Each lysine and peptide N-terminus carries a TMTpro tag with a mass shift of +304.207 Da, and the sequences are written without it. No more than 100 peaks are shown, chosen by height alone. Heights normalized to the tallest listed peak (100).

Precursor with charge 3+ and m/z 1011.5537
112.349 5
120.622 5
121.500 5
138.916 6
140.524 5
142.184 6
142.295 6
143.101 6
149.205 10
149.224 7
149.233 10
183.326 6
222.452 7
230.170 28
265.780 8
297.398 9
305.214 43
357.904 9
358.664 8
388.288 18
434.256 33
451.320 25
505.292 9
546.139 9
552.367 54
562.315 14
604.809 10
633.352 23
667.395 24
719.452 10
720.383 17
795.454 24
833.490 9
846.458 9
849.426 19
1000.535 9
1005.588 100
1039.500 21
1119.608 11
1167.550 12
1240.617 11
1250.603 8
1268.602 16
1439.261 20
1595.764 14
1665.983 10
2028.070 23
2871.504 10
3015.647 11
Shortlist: {"EAGASEW[Trp->Kynurenin]QTVNNKPIQDTK": "90%"}
Calculated mass: 3031.6396 Da; Intensity explained: 69%; Protein: Myomesin-3 (Myom3, A2ABU4); Position in protein: 641-659; Species: Mus musculus; Residues whose order the peaks leave open: P14-I15
Peak annotations: cleaved tag (305.214); b1 (434.256); y1 (451.320); b2 (505.292); y2 (552.367); b3 (562.315); b4 (633.352); y3 (667.395); y7^2 (719.452); b5 (720.383); y4 (795.454); y9^2 (833.490); b6 (849.426); y6 (1005.588); b7 (1039.500); b15^2 (1119.608); b8 (1167.550); a9 (1240.617); b9-H2O (1250.603); b9 (1268.602); b12 (1595.764); y9 (1665.983); b13 (2028.070)

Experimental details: This sample is of Mus musculus origin. Digestion was done with trypsin. Instrument = Orbitrap Fusion Lumos.